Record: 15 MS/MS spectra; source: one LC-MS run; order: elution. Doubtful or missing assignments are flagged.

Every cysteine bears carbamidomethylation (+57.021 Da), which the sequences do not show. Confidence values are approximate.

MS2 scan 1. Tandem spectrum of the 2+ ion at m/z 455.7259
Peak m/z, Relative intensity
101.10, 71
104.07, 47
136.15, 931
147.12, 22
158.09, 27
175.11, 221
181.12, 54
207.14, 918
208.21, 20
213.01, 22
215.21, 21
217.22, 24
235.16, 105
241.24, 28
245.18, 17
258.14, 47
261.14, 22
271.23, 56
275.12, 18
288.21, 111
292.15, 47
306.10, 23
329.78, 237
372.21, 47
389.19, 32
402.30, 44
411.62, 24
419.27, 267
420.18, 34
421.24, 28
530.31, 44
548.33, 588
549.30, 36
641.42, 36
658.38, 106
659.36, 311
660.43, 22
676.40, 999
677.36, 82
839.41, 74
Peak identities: 175.11 (y1 +R), 288.21 (y2 +L), 419.27 (y3 +M), 548.33 (y4 +E), 676.40 (y5 +Q), 839.41 (y6 +Y), 235.16 (b2 +AY), 158.09 (y1-NH3), 271.23 (y2-NH3), 402.30 (y3-NH3), 530.31 (y4-H2O), 658.38 (y5-H2O), 659.36 (y5-NH3), 329.78 (y5-H2O^2+), 217.22 (b2-H2O), 207.14 (a2), 104.07 (imm M), 136.15 (imm Y), 420.18 (y3 isotope), 549.30 (y4 isotope), 660.43 (y5-NH3 isotope), 677.36 (y5 isotope)
Putative peptide: AYQEMLR
Chance of being right: 99%
Error: -0.6 ppm | Cleavages seen: 6 of 6 | Taxon: Salmonella phage | Measured neutral mass: 909.437 Da

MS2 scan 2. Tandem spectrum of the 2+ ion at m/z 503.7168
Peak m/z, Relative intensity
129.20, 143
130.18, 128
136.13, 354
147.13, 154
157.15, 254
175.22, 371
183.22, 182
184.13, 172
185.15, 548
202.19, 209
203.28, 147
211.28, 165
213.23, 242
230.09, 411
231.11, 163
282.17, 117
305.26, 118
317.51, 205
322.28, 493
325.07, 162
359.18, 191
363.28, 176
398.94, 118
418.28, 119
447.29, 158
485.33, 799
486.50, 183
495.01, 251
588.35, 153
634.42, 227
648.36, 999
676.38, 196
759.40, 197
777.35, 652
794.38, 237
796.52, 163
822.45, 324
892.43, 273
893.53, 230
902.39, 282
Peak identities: 175.22 (y1 +R), 322.28 (y2 +F), 485.33 (y3 +Y), 648.36 (y4 +Y), 777.35 (y5 +E), 892.43 (y6 +D), 230.09 (b2 +ND), 359.18 (b3 +E), 157.15 (y1-H2O), 305.26 (y2-NH3), 759.40 (y5-H2O), 213.23 (b2-NH3), 202.19 (a2), 495.01 (precursor-H2O^2+), 136.13 (imm Y), 486.50 (y3 isotope)
Putative peptide: NDEYYFR
Chance of being right: 99%
Error: -0.2 ppm | Cleavages seen: 6 of 6 | Measured neutral mass: 1005.419 Da

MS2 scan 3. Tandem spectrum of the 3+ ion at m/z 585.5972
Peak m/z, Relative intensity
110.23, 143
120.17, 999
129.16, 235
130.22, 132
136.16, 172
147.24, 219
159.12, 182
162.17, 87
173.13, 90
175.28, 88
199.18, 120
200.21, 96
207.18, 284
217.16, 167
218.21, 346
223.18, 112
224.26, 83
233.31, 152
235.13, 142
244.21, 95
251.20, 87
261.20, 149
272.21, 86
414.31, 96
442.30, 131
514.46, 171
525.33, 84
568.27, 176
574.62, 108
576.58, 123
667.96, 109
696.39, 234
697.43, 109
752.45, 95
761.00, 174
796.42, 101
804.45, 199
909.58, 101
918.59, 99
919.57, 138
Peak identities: 147.24 (y1 +K), 218.21 (y2 +A), 667.96 (y11^2+), 696.39 (y12^2+ +G), 804.45 (y14^2+ +SE), 235.13 (b2 +FS), 129.16 (y1-H2O), 217.16 (b2-H2O), 207.18 (a2), 120.17 (imm F), 159.12 (imm W)
Putative peptide: FSEGWNFGPRDEDAK
Chance of being right: 90%
Error: +0.1 ppm | Cleavages seen: 6 of 14 | Measured neutral mass: 1753.770 Da

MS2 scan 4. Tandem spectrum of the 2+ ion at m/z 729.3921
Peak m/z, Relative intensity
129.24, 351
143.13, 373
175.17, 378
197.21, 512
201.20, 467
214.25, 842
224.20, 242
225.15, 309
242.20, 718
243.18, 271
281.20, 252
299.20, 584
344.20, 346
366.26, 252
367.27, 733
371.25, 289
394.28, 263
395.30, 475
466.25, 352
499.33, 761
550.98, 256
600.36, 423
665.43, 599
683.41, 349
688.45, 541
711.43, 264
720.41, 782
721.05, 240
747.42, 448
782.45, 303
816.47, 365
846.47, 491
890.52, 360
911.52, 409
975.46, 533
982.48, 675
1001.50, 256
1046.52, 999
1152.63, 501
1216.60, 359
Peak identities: 175.17 (y1 +R), 499.33 (y5), 600.36 (y6 +T), 747.42 (y7 +M[+15.9949]), 846.47 (y8 +V), 975.46 (y9 +E), 1046.52 (y10 +A), 1216.60 (y12 +GI), 665.43 (y13^2+ +L), 242.20 (b2 +QL), 299.20 (b3 +G), 711.43 (b7), 224.20 (b2-H2O), 225.15 (b2-NH3), 281.20 (b3-H2O), 394.28 (b4-H2O), 395.30 (b4-NH3), 466.25 (b5-NH3), 1152.63 (b12-H2O), 214.25 (a2), 720.41 (precursor-H2O^2+)
Putative peptide: QLGIAEVM[+15.9949]TPGGIR
Chance of being right: 99%
Error: -0.8 ppm | Cleavages seen: 10 of 13 | Measured neutral mass: 1456.770 Da

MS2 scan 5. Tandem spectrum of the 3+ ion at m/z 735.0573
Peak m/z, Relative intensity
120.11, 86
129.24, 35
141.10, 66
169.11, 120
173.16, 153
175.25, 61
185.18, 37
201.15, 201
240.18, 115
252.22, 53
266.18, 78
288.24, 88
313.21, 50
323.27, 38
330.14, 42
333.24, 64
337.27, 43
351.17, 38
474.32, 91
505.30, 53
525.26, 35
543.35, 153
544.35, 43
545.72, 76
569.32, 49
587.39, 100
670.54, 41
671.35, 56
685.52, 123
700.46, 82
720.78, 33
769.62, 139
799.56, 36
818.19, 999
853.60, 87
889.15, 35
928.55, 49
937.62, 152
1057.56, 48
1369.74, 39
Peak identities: 175.25 (y1 +R), 288.24 (y2 +I), 474.32 (y4 +GE), 587.39 (y5 +L), 700.46 (y6 +L), 799.56 (y7 +V), 928.55 (y8 +E), 1369.74 (y12), 685.52 (y12^2+), 769.62 (y14^2+ +PA), 818.19 (y15^2+ +P), 545.72 (y15^3+), 853.60 (y16^2+ +A), 889.15 (y17^2+ +A), 937.62 (y18^2+ +P), 201.15 (b2 +AE), 330.14 (b3 +E), 569.32 (b6 +PAA), 173.16 (a2)
Putative peptide: AEEPAAPPAPSKEEVLLGEIR
Chance of being right: 99%
Error: -1.4 ppm | Cleavages seen: 14 of 20 | Measured neutral mass: 2202.150 Da

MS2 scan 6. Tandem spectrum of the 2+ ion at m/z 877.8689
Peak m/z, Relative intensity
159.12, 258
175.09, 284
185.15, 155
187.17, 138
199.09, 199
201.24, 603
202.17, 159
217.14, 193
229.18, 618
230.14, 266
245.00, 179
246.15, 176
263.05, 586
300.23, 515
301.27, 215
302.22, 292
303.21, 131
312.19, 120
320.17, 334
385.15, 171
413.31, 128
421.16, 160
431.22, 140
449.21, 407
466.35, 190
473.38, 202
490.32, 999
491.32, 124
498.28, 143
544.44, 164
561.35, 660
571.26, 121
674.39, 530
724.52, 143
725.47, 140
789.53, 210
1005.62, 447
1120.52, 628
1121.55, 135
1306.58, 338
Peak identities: 175.09 (y1 +R), 246.15 (y2 +A), 490.32 (y4 +PF), 561.35 (y5 +A), 674.39 (y6 +I), 789.53 (y7 +D), 1005.62 (y9 +ES), 1120.52 (y10 +D), 1306.58 (y11 +W), 263.05 (b2 +M[+15.9949]D), 320.17 (b3 +G), 449.21 (b4 +E), 229.18 (y2-NH3), 245.00 (b2-H2O), 302.22 (b3-H2O), 431.22 (b4-H2O), 421.16 (a4), 159.12 (imm W), 491.32 (y4 isotope), 1121.55 (y10 isotope)
Putative peptide: M[+15.9949]DGEWDESDIAPFAR
Chance of being right: 99%
Error: -1.2 ppm | Cleavages seen: 11 of 14 | Measured neutral mass: 1753.723 Da

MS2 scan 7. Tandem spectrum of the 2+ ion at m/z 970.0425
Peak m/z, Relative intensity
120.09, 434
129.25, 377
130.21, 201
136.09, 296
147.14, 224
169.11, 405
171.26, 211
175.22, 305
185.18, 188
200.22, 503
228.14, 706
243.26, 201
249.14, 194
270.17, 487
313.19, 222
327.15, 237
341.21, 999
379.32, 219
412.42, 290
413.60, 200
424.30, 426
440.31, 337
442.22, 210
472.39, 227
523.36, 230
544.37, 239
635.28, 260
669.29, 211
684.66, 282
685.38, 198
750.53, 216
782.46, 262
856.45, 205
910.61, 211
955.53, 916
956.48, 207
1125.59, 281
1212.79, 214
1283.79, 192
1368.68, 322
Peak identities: 147.14 (y1 +K), 544.37 (y5), 955.53 (y8 +PQW), 1125.59 (y10 +GL), 1212.79 (y11 +S), 1283.79 (y12 +A), 856.45 (y16^2+), 228.14 (b2 +NL), 341.21 (b3 +L), 442.22 (b4 +T), 424.30 (b4-H2O), 523.36 (b5-H2O), 200.22 (a2), 313.19 (a3), 956.48 (y8 isotope)
Putative peptide: NLLTVDASGLPQWAGLRK
Chance of being right: 99%
Error: +0.9 ppm | Cleavages seen: 9 of 17 | Taxon: Salmonella phage | Measured neutral mass: 1938.070 Da

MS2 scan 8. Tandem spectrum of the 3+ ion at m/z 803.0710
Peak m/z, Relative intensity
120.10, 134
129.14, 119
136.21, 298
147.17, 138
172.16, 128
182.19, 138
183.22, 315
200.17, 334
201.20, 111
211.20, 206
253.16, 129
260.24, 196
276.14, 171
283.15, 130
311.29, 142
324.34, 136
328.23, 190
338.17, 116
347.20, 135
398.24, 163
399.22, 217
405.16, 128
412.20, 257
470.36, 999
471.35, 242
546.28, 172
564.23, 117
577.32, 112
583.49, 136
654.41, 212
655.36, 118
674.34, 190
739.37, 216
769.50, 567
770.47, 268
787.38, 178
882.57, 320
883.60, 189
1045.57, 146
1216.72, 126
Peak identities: 147.17 (y1 +K), 260.24 (y2 +L), 470.36 (y4 +PL), 583.49 (y5 +L), 654.41 (y6 +A), 769.50 (y7 +D), 882.57 (y8 +I), 1045.57 (y9 +Y), 1216.72 (y11 +GN), 200.17 (b2 +AQ), 328.23 (b3 +Q), 399.22 (b4 +A), 546.28 (b5 +M[+15.9949]), 674.34 (b6 +Q), 787.38 (b7 +L), 129.14 (y1-H2O), 182.19 (b2-H2O), 172.16 (a2), 136.21 (imm Y), 471.35 (y4 isotope), 655.36 (y6 isotope), 770.47 (y7 isotope), 883.60 (y8 isotope)
Putative peptide: AQQAM[+15.9949]QLM[+15.9949]QEGNYIDALPLLK
Chance of being right: 99%
Error: -0.5 ppm | Cleavages seen: 15 of 20 | Measured neutral mass: 2406.191 Da

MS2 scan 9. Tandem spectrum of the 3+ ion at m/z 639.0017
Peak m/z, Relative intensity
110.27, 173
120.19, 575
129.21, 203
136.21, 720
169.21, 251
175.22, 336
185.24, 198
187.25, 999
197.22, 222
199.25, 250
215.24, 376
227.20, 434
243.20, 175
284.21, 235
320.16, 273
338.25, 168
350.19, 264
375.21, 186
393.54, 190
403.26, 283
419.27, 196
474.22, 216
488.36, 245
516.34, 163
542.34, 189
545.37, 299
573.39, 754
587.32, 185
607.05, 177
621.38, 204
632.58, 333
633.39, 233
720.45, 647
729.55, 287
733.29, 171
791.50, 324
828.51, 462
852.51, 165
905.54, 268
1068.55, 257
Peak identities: 175.22 (y1 +R), 403.26 (y3 +VE), 516.34 (y4 +L), 573.39 (y5 +G), 720.45 (y6 +F), 791.50 (y7 +A), 905.54 (y8 +N), 1068.55 (y9 +Y), 215.24 (b2 +TI), 197.22 (b2-H2O), 284.21 (b3-H2O), 187.25 (a2), 120.19 (imm F), 136.21 (imm Y)
Putative peptide: TISYSVPVYNAFGLVER
Chance of being right: 99%
Error: -2.8 ppm | Cleavages seen: 9 of 16 | Measured neutral mass: 1913.983 Da

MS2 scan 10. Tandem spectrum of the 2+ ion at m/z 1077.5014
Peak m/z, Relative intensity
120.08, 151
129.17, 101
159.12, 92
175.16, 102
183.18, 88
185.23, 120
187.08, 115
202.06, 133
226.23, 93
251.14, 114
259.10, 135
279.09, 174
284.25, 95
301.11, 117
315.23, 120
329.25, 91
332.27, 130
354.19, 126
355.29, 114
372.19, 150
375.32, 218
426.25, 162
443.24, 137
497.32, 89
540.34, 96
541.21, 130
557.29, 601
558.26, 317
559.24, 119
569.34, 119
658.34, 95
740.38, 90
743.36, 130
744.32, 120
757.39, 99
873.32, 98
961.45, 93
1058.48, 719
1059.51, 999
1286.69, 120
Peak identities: 332.27 (y3 +QGK), 557.29 (y5 +PQ), 743.36 (y6 +W), 279.09 (b2 +DY), 426.25 (b3 +F), 497.32 (b4 +A), 129.17 (y1-H2O), 187.08 (y2-NH3), 315.23 (y3-NH3), 443.24 (y4-NH3), 540.34 (y5-NH3), 251.14 (a2), 120.08 (imm F), 159.12 (imm W)
Putative peptide: DYFANDAICLVEWPQQGK
Chance of being right: 90%
Error: -0.3 ppm | Cleavages seen: 6 of 17 | Measured neutral mass: 2152.988 Da

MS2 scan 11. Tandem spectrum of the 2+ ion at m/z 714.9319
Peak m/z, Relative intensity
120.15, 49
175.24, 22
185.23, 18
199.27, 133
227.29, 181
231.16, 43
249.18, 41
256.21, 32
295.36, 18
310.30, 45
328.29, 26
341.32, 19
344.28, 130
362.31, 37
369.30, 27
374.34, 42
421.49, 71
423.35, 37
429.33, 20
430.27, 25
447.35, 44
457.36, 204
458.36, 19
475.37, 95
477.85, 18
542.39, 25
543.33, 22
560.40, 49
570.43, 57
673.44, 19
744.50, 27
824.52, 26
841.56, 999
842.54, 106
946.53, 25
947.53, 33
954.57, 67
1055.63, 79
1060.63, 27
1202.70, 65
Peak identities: 175.24 (y1 +R), 673.44 (y6), 744.50 (y7 +A), 841.56 (y8 +P), 421.49 (y8^2+), 954.57 (y9 +I), 1055.63 (y10 +T), 1202.70 (y11 +F), 227.29 (b2 +LL), 374.34 (b3 +F), 475.37 (b4 +T), 429.33 (y4-H2O), 430.27 (y4-NH3), 542.39 (y5-H2O), 328.29 (y6-H2O^2+), 824.52 (y8-NH3), 457.36 (b4-H2O), 570.43 (b5-H2O), 199.27 (a2), 120.15 (imm F), 842.54 (y8 isotope)
Putative peptide: LLFTIPALLNTGR
Chance of being right: 99%
Error: -0.6 ppm | Cleavages seen: 7 of 12 | Taxon: Salmonella phage | Measured neutral mass: 1427.849 Da

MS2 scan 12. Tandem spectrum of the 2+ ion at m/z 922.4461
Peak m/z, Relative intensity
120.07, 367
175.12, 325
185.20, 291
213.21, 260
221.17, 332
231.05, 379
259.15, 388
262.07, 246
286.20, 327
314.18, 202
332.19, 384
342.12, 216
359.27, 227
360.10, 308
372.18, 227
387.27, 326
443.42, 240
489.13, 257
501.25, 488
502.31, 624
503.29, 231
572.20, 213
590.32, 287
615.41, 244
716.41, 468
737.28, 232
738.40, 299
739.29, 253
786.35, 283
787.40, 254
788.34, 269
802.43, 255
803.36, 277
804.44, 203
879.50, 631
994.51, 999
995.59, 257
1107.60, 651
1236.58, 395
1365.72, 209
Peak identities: 175.12 (y1 +R), 387.27 (y3 +LV), 502.31 (y4 +D), 615.41 (y5 +I), 716.41 (y6 +T), 879.50 (y7 +Y), 994.51 (y8 +D), 1107.60 (y9 +I), 1236.58 (y10 +E), 1365.72 (y11 +E), 737.28 (b6), 231.05 (b2-H2O), 332.19 (b3-H2O), 590.32 (b5-H2O), 221.17 (a2), 503.29 (y4 isotope), 995.59 (y8 isotope)
Putative peptide: FTTEEEIDYTIDLVR
Chance of being right: 90%
Error: -6.0 ppm | Cleavages seen: 10 of 14 | Measured neutral mass: 1842.878 Da

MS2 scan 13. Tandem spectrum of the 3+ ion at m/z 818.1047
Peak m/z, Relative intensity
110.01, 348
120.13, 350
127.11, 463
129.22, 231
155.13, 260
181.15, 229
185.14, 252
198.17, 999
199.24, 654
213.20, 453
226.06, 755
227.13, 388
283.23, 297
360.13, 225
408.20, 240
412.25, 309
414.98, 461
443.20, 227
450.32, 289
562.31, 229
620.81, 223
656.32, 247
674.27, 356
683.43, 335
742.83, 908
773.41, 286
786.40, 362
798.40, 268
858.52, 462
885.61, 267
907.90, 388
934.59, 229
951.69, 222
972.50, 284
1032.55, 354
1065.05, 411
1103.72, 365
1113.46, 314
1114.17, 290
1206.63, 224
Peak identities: 786.40 (y6), 885.61 (y7 +V), 1032.55 (y8 +F), 1103.72 (y9 +A), 620.81 (y10^2+ +H), 858.52 (y14^2+), 907.90 (y15^2+ +V), 972.50 (y16^2+ +E), 1065.05 (y18^2+ +GQ), 1113.46 (y19^2+ +P), 742.83 (y19^3+), 443.20 (y7^2+ or b8^2+), 110.01 (imm H), 120.13 (imm F)
Putative peptide: LLPGQEVFSQLHAFVQQNQLR
Chance of being right: 99%
Error: -4.1 ppm | Cleavages seen: 10 of 20 | Measured neutral mass: 2451.292 Da

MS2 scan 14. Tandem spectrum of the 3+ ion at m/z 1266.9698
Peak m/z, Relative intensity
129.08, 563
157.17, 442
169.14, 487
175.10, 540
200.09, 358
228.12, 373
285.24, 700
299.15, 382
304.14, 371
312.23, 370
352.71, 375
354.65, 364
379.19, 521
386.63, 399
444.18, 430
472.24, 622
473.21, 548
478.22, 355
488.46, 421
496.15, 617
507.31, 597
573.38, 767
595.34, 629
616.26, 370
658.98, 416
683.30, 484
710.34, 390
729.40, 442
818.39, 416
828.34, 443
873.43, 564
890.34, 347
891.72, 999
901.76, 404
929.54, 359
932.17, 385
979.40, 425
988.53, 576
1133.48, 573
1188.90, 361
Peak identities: 496.15 (y4), 595.34 (y5 +V), 873.43 (b8), 616.26 (b11^2+ +ETK), 979.40 (b19^2+), 129.08 (y1-H2O or b2^2+)
Putative peptide: QQEALGM[+15.9949]VETKGLTAAIEAADAM[+15.9949]VKSANVMLVGYEK
Chance of being right: 40%
Also possible: QQEALGM[+15.9949]VETKGLTAAIEAADAMVKSANVM[+15.9949]LVGYEK, probability 20%; KPVIGRIHSFESCGTVDGPGIRFITFFQGCLM[+15.9949]R, probability 10%
Measured neutral mass: 3797.888 Da

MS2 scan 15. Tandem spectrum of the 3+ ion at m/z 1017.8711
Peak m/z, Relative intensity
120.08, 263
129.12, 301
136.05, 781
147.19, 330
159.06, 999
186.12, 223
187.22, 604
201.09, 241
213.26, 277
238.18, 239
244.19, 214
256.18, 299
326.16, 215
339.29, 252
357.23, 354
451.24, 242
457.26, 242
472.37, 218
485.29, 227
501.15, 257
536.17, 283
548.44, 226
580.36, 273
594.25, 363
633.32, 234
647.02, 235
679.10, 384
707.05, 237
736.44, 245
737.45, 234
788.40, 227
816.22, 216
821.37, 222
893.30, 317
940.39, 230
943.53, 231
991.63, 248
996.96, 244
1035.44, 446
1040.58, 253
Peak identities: 147.19 (y1 +K), 788.40 (y7), 996.96 (y18^2+), 893.30 (y25^3+), 187.22 (b2 +SV), 472.37 (b5 +STP), 129.12 (y1-H2O), 256.18 (b3-H2O), 357.23 (b4-H2O), 159.06 (a2), 120.08 (imm F)
Putative peptide: SVSTPSAQTLSSLVAFFNQLGKAVEENVK
Chance of being right: 60%
Measured neutral mass: 3050.591 Da

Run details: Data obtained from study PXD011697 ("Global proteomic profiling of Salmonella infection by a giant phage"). Taxon: Salmonella phage SPN3US. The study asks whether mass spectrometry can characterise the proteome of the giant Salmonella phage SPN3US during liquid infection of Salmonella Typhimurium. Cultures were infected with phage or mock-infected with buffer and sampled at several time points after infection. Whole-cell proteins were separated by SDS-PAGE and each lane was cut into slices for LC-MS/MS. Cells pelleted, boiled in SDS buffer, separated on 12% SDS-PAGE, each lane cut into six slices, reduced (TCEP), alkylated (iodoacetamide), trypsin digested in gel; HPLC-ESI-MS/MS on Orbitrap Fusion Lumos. Sample details: material: cells; medium: M9CA medium with glucose. Digest: trypsin. The instrument in this experiment was Orbitrap Fusion Lumos. MS2 resolution: low (0.5 m/z tolerance).